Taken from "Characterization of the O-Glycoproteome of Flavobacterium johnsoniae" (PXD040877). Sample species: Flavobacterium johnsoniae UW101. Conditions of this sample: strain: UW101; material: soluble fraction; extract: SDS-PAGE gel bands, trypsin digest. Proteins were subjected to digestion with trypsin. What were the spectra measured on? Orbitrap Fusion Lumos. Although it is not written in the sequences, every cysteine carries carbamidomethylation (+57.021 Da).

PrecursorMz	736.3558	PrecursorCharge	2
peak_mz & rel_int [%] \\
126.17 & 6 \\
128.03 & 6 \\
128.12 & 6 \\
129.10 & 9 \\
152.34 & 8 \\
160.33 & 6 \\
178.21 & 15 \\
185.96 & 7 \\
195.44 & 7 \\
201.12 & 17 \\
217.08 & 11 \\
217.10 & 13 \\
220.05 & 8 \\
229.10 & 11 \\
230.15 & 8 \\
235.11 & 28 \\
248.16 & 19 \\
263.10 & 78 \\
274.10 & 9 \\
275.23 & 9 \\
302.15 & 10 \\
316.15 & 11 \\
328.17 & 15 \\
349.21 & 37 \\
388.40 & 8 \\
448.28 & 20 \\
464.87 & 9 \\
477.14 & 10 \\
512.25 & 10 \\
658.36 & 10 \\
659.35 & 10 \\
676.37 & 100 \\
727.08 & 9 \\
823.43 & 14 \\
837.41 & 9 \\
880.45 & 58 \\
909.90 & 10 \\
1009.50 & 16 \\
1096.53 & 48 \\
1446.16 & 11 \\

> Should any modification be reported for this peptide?
No, there is none to report.

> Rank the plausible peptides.
FDLSEGFPMVTTK
Certainty: 99%

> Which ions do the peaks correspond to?
- y(1)-H2O, 129.10
- int(LS), 201.12
- int(SE), 217.08
- int(PM), 229.10
- y(2)-H2O, 230.15
- a(2), 235.11
- y(2), 248.16
- b(2), 263.10
- int(SEG), 274.10
- int(GFP), 302.15
- int(DLS), 316.15
- int(PMV), 328.17
- y(3), 349.21
- y(4), 448.28
- y(6)-H2O, 658.36
- y(6), 676.37
- y(7), 823.43
- y(8), 880.45
- y(9), 1009.50
- y(10), 1096.53

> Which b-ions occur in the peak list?
b2.